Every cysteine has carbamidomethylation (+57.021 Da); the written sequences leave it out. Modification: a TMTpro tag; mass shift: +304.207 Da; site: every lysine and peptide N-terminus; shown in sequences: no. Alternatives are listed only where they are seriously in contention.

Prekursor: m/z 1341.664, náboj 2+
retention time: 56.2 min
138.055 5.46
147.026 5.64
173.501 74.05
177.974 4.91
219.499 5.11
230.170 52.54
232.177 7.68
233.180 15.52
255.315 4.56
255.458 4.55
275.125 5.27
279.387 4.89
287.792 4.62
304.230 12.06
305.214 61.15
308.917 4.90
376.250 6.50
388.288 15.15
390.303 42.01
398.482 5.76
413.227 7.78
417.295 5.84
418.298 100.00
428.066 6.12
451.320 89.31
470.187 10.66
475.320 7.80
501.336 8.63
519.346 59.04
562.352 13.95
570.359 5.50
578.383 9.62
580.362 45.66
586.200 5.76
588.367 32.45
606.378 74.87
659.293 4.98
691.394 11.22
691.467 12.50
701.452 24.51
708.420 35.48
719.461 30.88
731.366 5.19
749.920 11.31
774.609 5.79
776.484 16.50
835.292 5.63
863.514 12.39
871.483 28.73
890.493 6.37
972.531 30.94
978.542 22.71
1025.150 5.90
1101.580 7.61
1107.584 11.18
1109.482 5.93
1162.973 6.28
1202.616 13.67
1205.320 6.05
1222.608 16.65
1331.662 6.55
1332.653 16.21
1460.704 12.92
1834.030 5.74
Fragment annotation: y1 +K 451.320, y2 +E 580.362, y3 +Q 708.420, y4 +Y 871.483, y5 +T 972.531, y6 +E 1101.580, y7 +T 1202.616, y8 +E 1331.662, y9 +E 1460.704, b1 +L 418.298, b2 +T 519.346, b3 +S 606.378, b4 +I 719.461, b5 +G 776.484, b6 +S 863.514, b7 +D 978.542, b8 +E 1107.584, b9 +D 1222.608, y2-H2O 562.352, y3-NH3 691.394, b2-H2O 501.336, b3-H2O 588.367, b4-H2O 701.452, a1 390.303, a3 578.383, a4 691.467, precursor-H2O++ 1332.653, intact tag 305.214
Proposed sequence: LTSIGSDEDEETETYQEK
Reliability: 99%
Chemical formula: C101[13C]14H182N22[15N]4O46
Theoretical neutral mass: 2681.3053 Da
Intensity explained: 70%
Backbone bonds with an ion: 17 of 17
Taxon: Rattus norvegicus
Neutral mass: 2681.313 Da
Order not fixed by the main ion series: none

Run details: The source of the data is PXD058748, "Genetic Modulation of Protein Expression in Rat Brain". Species: Rattus norvegicus. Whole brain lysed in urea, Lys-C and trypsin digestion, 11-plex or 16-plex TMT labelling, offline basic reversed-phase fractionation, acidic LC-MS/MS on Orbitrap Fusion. Conditions of this sample: material: whole brain. For digestion, trypsin was used. Instrument and fragmentation method: Orbitrap Fusion, HCD.